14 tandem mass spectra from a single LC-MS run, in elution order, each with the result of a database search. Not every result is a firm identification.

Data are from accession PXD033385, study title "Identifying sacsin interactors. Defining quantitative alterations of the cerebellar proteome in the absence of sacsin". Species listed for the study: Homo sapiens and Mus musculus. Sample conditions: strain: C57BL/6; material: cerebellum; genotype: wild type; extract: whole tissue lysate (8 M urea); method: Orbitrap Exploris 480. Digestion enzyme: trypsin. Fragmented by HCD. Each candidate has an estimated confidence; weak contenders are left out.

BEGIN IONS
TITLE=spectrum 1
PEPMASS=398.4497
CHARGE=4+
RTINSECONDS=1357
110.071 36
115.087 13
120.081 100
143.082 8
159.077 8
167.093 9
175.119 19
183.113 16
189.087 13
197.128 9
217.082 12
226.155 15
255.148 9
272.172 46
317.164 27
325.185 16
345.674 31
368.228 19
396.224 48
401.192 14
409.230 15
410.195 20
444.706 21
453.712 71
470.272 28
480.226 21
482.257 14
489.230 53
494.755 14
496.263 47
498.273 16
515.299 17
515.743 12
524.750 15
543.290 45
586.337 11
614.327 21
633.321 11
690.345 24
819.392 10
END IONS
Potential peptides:
* AT(-h2o)VAAFAASEGHSHPR (moderate)
Peak assignments: 110.071 [imm(H)]; 115.087 [int(AA-CO)]; 120.081 [imm(F)]; 143.082 [int(AA)]; 159.077 [int(AS)]; 175.119 [y1]; 183.113 [int(T(-h2o)V)]; 189.087 [int(SE-CO)]; 217.082 [int(SE)]; 226.155 [a3]; 255.148 [y2-NH3]; 272.172 [y2]; 317.164 [y5++]; 325.185 [b4]; 345.674 [y6++]; 368.228 [a5]; 396.224 [b5]; 401.192 [y7-H2O++]; 409.230 [y3]; 410.195 [y7++]; 444.706 [y8-H2O++]; 453.712 [y8++]; 480.226 [y9-H2O++]; 489.230 [y9++]; 496.263 [y4]; 515.299 [a6]; 515.743 [y10-H2O++]; 524.750 [y10++]; 543.290 [b6]; 586.337 [a7]; 614.327 [b7]; 633.321 [y5]; 690.345 [y6]; 819.392 [y7]

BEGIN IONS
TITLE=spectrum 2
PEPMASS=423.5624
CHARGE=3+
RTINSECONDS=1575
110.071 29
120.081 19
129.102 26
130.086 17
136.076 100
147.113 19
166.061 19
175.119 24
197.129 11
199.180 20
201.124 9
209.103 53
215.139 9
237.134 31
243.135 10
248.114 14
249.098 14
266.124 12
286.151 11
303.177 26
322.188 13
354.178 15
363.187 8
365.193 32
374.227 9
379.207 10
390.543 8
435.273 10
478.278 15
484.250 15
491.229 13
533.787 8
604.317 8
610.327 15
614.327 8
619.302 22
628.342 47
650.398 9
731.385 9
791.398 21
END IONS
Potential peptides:
* VHQLYET(-h2o)IQR (moderate)
* VHQLYE(-h2o)TIQR (very weak)
Peak assignments (best match): 110.071 [imm(H)]; 136.076 [imm(Y)]; 175.119 [y1]; 197.129 [int(T(-h2o)I)]; 237.134 [b2]; 266.124 [int(HQ)]; 286.151 [y2-NH3]; 303.177 [y2]; 365.193 [b3]; 379.207 [int(HQL)]; 390.543 [y9+++]; 478.278 [b4]; 610.327 [y5-H2O]; 628.342 [y5]; 791.398 [y6]

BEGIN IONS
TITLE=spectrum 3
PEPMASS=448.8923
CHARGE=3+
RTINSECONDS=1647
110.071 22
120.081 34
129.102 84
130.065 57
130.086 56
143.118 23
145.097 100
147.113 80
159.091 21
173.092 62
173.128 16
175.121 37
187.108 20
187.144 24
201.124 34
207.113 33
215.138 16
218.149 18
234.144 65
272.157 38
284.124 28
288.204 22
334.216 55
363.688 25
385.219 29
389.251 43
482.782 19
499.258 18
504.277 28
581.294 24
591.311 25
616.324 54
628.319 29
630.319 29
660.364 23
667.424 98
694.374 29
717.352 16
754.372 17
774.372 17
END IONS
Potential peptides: not identified

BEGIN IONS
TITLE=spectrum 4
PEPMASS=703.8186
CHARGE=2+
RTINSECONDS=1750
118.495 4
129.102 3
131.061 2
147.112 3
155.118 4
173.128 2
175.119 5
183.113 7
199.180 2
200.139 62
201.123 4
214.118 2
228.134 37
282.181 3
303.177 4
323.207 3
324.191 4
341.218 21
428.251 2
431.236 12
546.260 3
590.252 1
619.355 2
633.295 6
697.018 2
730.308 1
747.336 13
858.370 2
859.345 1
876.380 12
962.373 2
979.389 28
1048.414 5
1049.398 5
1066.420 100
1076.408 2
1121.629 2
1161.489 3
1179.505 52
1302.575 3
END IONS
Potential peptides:
* NLLSCENSDQGAR (very strong)
Calculated monoisotopic mass: 1405.6256 Da | Intensity explained: 92% | Bonds covered: 11 of 12 | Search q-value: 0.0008
Peak assignments: 173.128 [int(LS-CO)]; 175.119 [y1]; 183.113 [int(LS-H2O)]; 200.139 [a2]; 201.123 [int(LS)]; 228.134 [b2]; 303.177 [y3]; 323.207 [b3-H2O]; 324.191 [b3-NH3]; 341.218 [b3]; 428.251 [b4]; 431.236 [y4]; 546.260 [y5]; 590.252 [y11++]; 633.295 [y6]; 730.308 [y7-NH3]; 747.336 [y7]; 858.370 [y8-H2O]; 876.380 [y8]; 979.389 [y9]; 1048.414 [y10-H2O]; 1049.398 [y10-NH3]; 1066.420 [y10]; 1161.489 [b11]; 1179.505 [y11]

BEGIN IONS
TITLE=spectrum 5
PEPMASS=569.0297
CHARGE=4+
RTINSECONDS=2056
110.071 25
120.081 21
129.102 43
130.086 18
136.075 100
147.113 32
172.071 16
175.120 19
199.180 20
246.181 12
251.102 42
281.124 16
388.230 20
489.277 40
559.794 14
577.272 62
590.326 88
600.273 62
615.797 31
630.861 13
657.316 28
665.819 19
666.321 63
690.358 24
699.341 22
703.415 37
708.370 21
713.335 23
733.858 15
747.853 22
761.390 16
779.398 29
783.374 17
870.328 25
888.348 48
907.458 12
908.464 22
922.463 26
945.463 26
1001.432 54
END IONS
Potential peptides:
* KMNISRQEQDTYALSSYT(-h2o)R (very weak)
* KMNISRQEQDTYALSS(-h2o)YTR (very weak)
* KMNISRQEQDTYALS(-h2o)SYTR (very weak)
Peak assignments (best match): 136.075 [imm(Y)]; 175.120 [y1]; 577.272 [y5-H2O]; 615.797 [b10++]; 657.316 [b11-H2O++]; 666.321 [b11++]; 690.358 [y6-H2O]; 708.370 [y6]; 747.853 [b12++]; 761.390 [y7-H2O]; 779.398 [y7]; 783.374 [b13++]

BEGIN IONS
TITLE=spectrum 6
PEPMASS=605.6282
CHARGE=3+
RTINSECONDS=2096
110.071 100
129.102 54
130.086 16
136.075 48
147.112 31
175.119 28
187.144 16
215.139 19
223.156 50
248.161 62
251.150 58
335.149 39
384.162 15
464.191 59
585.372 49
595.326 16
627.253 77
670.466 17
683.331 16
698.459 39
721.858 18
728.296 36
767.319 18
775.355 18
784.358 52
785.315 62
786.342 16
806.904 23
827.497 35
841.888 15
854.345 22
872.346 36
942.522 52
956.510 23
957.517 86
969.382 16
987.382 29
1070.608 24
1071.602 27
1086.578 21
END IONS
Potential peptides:
* ITRLTLEDSGTYEC(cam)R selected as M+1 (very strong)
Calculated monoisotopic mass: 1812.8676 Da | Intensity explained: 51% | Bonds covered: 11 of 14 | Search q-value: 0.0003
Peak assignments: 136.075 [imm(Y)]; 175.119 [y1]; 187.144 [a2]; 215.139 [b2]; 335.149 [y2]; 384.162 [y6-H2O++]; 464.191 [y3]; 585.372 [b5]; 627.253 [y4]; 698.459 [b6]; 728.296 [y5]; 767.319 [y6-H2O]; 785.315 [y6]; 827.497 [b7]; 841.888 [y14-H2O++]; 854.345 [y7-H2O]; 872.346 [y7]; 942.522 [b8]; 969.382 [y8-H2O]; 987.382 [y8]; 1086.578 [b10]

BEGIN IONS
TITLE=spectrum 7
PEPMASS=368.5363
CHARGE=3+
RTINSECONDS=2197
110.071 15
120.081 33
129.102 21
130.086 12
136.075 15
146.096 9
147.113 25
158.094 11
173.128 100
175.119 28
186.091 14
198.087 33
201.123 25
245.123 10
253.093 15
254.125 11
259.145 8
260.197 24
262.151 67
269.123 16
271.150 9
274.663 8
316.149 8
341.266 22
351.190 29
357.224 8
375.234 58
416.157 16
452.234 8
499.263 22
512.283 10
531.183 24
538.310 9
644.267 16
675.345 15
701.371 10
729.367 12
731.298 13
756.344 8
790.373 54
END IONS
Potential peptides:
* NRLDT(-h2o)FLSR (strong)
Calculated monoisotopic mass: 1102.5883 Da | Intensity explained: 33% | Bonds covered: 5 of 8 | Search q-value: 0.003
Peak assignments: 120.081 [imm(F)]; 158.094 [y1-NH3]; 175.119 [y1]; 245.123 [y2-NH3]; 254.125 [b2-NH3]; 262.151 [y2]; 271.150 [b2]; 357.224 [y3-H2O]; 375.234 [y3]; 499.263 [b4]; 701.371 [a6]; 729.367 [b6]

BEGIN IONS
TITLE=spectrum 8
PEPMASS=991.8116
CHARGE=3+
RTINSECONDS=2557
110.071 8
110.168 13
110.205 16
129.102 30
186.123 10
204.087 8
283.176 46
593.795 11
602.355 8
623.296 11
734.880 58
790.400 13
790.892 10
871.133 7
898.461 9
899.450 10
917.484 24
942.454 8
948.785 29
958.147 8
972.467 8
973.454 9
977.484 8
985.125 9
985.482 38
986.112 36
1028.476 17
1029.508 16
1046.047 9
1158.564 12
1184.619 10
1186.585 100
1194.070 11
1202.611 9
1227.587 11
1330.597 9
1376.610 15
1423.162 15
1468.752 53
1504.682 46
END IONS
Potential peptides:
* KGQQQQSLMESMQPGKPGDWELEGRK selected as M+1 (strong)
Calculated monoisotopic mass: 2971.4280 Da | Intensity explained: 74% | Bonds covered: 12 of 25 | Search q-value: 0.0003
Peak assignments: 129.102 [y1-H2O]; 186.123 [b2]; 283.176 [int(PGK)]; 593.795 [y10++]; 602.355 [y5]; 623.296 [b11++]; 734.880 [y13++]; 790.400 [y14-NH3++]; 898.461 [b8]; 917.484 [y7]; 942.454 [b17++]; 948.785 [y25+++]; 972.467 [y17++]; 985.482 [precursor-H2O+++]; 1028.476 [b19++]; 1029.508 [b9]; 1158.564 [b10]; 1186.585 [y10]; 1227.587 [b11-H2O]; 1376.610 [b12]; 1468.752 [y13]; 1504.682 [b13]

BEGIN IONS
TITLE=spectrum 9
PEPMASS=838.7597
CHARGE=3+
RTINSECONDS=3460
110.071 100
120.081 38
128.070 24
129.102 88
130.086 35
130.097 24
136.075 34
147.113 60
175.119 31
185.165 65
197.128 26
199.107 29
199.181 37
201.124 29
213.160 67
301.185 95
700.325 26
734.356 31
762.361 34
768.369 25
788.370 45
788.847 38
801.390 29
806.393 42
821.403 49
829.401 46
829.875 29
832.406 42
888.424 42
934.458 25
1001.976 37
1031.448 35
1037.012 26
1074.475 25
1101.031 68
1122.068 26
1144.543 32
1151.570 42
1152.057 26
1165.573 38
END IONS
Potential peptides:
* VLTPTQVM(ox)NRPSSISWDGLDPGK (very weak)
* VLTPTQVMNRPSSISW(ox)DGLDPGK (very weak)
Peak assignments (best match): 129.102 [y1-H2O]; 130.086 [y1-NH3]; 147.113 [y1]; 185.165 [a2]; 213.160 [b2]; 301.185 [y3]; 734.356 [y20+++]; 806.393 [y15-NH3++]; 888.424 [y16++]; 1001.976 [y18++]; 1101.031 [y20++]; 1151.570 [y21++]

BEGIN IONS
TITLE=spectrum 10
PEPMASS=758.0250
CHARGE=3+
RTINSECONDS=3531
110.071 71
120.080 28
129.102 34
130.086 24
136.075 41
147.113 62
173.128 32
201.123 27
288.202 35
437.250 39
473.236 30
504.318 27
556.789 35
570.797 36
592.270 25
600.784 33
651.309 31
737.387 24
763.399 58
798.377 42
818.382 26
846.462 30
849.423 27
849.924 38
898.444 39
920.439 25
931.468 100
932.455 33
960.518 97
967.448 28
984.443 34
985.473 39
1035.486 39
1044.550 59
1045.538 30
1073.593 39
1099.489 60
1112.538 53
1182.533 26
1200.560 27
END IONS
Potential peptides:
* C(cam)SVIRDSLLQ(deam)DGEFTM(ox)DLR (very weak)
Peak assignments: 120.080 [imm(F)]; 288.202 [y2]; 651.309 [y5]; 798.377 [y6]; 818.382 [b7]; 920.439 [y8-CH4SO]; 931.468 [b8]; 984.443 [y8]; 1044.550 [b9]

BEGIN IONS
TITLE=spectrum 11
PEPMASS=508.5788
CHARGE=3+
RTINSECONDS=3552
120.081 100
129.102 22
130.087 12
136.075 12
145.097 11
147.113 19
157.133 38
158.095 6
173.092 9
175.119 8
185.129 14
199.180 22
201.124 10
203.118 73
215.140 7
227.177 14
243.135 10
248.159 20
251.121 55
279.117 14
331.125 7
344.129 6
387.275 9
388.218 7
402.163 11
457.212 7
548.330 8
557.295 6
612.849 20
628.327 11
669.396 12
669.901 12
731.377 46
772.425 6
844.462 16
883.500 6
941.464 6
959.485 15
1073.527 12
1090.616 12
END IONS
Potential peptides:
* FMATNDLMT(-h2o)ELQK (moderate)
* FMATNDLMTE(-h2o)LQK (very weak)
Peak assignments (best match): 120.081 [imm(F)]; 129.102 [y1-H2O]; 130.087 [y1-NH3]; 145.097 [int(AT-CO)]; 147.113 [y1]; 173.092 [int(AT)]; 215.140 [int(EL-CO)]; 243.135 [int(EL)]; 251.121 [a2]; 279.117 [b2]; 331.125 [int(TND)]; 344.129 [int(MT(-h2o)E)]; 402.163 [int(ATND)]; 457.212 [int(LMT(-h2o)E)]; 731.377 [y6]; 844.462 [y7]; 959.485 [y8]; 1073.527 [y9]

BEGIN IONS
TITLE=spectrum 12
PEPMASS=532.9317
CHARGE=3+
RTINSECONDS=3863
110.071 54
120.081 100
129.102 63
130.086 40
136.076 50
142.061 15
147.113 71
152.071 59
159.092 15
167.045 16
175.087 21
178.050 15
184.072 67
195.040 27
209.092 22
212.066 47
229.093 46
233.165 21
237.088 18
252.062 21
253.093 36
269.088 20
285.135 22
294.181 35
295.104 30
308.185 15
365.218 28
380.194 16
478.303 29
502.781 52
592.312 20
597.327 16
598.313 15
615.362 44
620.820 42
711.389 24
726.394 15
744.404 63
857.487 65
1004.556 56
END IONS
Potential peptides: unassigned

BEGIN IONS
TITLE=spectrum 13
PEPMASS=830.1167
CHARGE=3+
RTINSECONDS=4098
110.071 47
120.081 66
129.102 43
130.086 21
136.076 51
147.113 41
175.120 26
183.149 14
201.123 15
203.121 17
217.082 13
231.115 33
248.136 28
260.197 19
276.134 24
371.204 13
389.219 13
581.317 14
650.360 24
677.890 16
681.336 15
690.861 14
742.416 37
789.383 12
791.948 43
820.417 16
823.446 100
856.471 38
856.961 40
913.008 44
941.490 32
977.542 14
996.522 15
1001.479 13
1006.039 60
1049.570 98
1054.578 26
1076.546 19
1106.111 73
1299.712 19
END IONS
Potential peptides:
* QFLSGELEVELTPQGTLAERIR selected as M+2 (strong)
Calculated monoisotopic mass: 2485.3177 Da | Intensity explained: 56% | Bonds covered: 10 of 21 | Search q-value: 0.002
Peak assignments: 120.081 [imm(F)]; 175.120 [y1]; 201.123 [int(LS)]; 248.136 [a2]; 276.134 [b2]; 371.204 [b3-H2O]; 389.219 [b3]; 677.890 [y12++]; 742.416 [y13++]; 791.948 [y14++]; 823.446 [precursor-H2O+++]; 856.471 [y15++]; 913.008 [y16++]; 977.542 [y17++]; 1006.039 [y18++]; 1049.570 [y19++]; 1106.111 [y20++]

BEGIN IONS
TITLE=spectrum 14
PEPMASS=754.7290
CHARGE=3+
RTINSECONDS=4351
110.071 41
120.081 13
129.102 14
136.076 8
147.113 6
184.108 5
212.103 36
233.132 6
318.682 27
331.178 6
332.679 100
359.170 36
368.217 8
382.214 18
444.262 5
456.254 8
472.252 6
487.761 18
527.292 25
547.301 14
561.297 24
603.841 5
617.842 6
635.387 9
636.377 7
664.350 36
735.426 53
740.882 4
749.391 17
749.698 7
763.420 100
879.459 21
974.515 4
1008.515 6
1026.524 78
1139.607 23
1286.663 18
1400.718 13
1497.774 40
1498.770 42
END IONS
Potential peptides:
* RVAEAHVPNFIFDEFRTVL selected as M+2 (strong)
Calculated monoisotopic mass: 2259.1800 Da | Intensity explained: 86% | Bonds covered: 10 of 18 | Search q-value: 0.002
Peak assignments: 110.071 [imm(H)]; 120.081 [b2-NH3++]; 184.108 [int(PN-CO)]; 212.103 [int(PN)]; 332.679 [b6++]; 359.170 [int(PNF)]; 382.214 [b7++]; 456.254 [b4]; 472.252 [int(PNFI)]; 487.761 [b9++]; 527.292 [b5]; 561.297 [b10++]; 617.842 [b11++]; 635.387 [y5]; 664.350 [b6]; 735.426 [a7]; 740.882 [y12-NH3++]; 749.391 [y12++]; 763.420 [b7]; 879.459 [y7]; 974.515 [b9]; 1008.515 [y8-H2O]; 1026.524 [y8]; 1139.607 [y9]; 1400.718 [y11]; 1497.774 [y12]; 1498.770 [y12 isotope]